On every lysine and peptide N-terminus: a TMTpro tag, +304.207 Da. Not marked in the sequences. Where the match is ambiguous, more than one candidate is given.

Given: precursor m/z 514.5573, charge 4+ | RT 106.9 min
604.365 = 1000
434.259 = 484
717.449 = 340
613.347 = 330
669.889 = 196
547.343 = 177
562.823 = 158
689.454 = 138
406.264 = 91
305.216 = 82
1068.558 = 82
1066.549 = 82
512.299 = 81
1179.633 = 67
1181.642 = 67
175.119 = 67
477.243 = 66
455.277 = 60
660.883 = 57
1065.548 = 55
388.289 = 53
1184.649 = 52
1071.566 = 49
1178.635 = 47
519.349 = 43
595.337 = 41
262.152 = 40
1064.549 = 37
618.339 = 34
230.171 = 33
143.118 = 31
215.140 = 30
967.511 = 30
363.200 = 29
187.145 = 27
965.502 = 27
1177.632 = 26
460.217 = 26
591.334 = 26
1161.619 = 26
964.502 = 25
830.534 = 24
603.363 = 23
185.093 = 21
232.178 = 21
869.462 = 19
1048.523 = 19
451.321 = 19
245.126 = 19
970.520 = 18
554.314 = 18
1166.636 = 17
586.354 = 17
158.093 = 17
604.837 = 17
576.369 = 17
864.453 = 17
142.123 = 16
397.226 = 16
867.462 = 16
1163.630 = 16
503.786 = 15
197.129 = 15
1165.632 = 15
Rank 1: EIGILTTNKNTSR
How sure: secure
Alternative assignments: none in contention
PTMs: only the fixed ones
Elemental formula: C76[13C]14H157N21[15N]4O28
Monoisotopic mass: 2054.1981 Da
Precursor mass error: +1.0 ppm
Share of listed intensity explained: 76%
Backbone bonds with an ion: 12 of 12
Observed mass: 2054.200 Da
Identified fragments: 175.119 y1 | 262.152 y2 | 363.200 y3 | 477.243 y4 | 455.277 y5^2 | 512.299 y6^2 | 562.823 y7^2 | 613.347 y8^2 | 669.889 y9^2 | 434.259 b1 | 547.343 b2 | 604.365 b3 | 717.449 b4 | 830.534 b5 | 158.093 y1-17 | 245.126 y2-17 | 460.217 y4-17 | 503.786 y6-17^2 | 554.314 y7-17^2 | 604.837 y8-17^2 | 660.883 y9-18^2 | 586.354 b3-18 | 406.264 a1 | 519.349 a2 | 576.369 a3 | 689.454 a4 | 187.145 LT-28 internal | 197.129 LT-18 internal | 215.140 LT internal | 305.216 cleaved tag

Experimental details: The sample derives from Mus musculus. Conditions of this sample: strain: Ts65Dn x B6C3F1 offspring; material: cerebral cortex synaptic fraction; extract: Triton-insoluble synaptic fraction. Digested with trypsin. Instrument | Orbitrap Fusion.